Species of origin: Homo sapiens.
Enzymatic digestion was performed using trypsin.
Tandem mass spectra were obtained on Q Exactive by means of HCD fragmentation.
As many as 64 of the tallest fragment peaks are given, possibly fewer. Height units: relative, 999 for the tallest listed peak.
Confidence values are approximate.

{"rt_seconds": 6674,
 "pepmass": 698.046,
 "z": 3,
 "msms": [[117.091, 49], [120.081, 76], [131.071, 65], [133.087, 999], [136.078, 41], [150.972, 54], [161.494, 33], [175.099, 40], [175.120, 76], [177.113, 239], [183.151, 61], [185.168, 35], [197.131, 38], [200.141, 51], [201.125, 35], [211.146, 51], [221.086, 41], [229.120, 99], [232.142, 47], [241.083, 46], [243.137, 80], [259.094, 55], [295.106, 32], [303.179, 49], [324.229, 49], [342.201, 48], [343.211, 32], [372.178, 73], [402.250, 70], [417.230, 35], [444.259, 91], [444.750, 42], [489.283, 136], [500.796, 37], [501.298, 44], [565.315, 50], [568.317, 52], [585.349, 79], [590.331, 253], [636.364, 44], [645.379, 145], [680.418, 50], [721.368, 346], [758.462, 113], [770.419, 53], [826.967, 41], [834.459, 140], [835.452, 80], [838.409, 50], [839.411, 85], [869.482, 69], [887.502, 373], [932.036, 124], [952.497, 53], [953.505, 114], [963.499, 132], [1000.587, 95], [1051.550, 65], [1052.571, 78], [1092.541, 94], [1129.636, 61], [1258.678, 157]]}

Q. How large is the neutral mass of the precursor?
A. (m/z − 1.00728) × 3 = 2091.116 Da.

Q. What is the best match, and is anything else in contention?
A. HPSLPLLELQ(+0.98)EIMTSVAGR (99%)

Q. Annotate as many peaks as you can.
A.
887.50 b8
721.37 y7
590.33 y6
1258.68 b11
645.38 b6
834.46 y8
489.28 y5
963.50 y9
758.46 b7
1000.59 b9
1092.54 y10
444.26 b8^2+
243.14 int(LE)
175.12 y1
372.18 int(ELQ(+0.98))
402.25 y4
869.48 b8-H2O
1129.64 b10
183.15 int(LP-CO)
259.09 int(Q(+0.98)E)
211.15 int(LP)
565.32 b10^2+
303.18 y3
324.23 int(LPL)
232.14 y2
241.08 int(Q(+0.98)E-H2O)
501.30 b9^2+ isotope
500.80 b9^2+
201.13 int(SL)
417.23 b4-H2O

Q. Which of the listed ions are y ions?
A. y1, y2, y3, y4, y5, y6, y7, y8, y9 and y10.

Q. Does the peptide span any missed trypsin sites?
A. None present.

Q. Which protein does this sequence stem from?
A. Acetyl-CoA carboxylase 2 (ACACB, O00763), residues 1034 to 1052.